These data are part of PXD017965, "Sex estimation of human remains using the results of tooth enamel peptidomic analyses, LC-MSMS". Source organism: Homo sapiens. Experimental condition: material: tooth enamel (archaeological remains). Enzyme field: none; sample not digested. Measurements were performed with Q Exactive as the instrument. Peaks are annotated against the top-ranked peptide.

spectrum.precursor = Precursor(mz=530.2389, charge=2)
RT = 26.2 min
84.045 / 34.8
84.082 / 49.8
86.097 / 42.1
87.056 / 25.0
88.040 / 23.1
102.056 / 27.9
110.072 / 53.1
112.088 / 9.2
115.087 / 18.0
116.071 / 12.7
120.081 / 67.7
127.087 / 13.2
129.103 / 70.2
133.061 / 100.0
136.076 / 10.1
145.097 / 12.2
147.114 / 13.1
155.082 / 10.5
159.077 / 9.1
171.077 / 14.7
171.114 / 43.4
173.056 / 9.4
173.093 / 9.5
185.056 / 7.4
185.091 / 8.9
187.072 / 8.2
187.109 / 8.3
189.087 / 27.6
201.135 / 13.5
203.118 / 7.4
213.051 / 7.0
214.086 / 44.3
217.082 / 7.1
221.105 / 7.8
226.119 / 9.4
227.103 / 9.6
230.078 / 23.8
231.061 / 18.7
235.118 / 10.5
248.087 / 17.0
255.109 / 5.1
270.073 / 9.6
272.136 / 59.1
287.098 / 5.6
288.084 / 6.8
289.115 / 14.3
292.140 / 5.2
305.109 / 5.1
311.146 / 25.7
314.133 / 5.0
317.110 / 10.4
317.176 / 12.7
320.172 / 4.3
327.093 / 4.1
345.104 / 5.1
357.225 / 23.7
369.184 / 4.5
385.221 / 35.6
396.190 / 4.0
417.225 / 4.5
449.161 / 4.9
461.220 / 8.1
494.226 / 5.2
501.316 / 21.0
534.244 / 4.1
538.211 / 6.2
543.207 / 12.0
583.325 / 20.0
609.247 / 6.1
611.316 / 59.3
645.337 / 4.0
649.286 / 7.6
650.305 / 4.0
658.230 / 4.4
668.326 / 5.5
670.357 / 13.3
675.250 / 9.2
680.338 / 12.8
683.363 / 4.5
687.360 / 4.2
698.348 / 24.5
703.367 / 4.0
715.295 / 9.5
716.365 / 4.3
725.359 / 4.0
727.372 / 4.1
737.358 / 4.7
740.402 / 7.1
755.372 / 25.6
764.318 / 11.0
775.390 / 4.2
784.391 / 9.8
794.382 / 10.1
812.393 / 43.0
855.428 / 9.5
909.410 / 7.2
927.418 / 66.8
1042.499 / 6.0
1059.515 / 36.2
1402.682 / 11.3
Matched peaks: 133.06 y1 +N | 248.09 y2 +D | 449.16 y4 +SN | 385.22 b3 +VRE | 611.32 b5 +EP | 698.35 b6 +S | 812.39 b7 +N | 927.42 b8 +D | 230.08 y2-H2O | 231.06 y2-NH3 | 345.10 y3-NH3 | 658.23 y6-NH3 | 680.34 b6-H2O | 794.38 b7-H2O | 909.41 b8-H2O | 357.23 a3 | 583.33 a5 | 670.36 a6 | 784.39 a7 | 314.13 int EPS | 317.11 int SND | 84.05 immonium E-H2O | 87.06 immonium N | 88.04 immonium D | 102.06 immonium E | 112.09 immonium R-NH3
Suggested sequence: VREEPSNDN
ID confidence: leaning, 80%
Close rivals: VREPESNDN (doubtful, 15%)
The peaks leave doubt about the order of one residue pair.
Precursor neutral mass: 1058.463 Da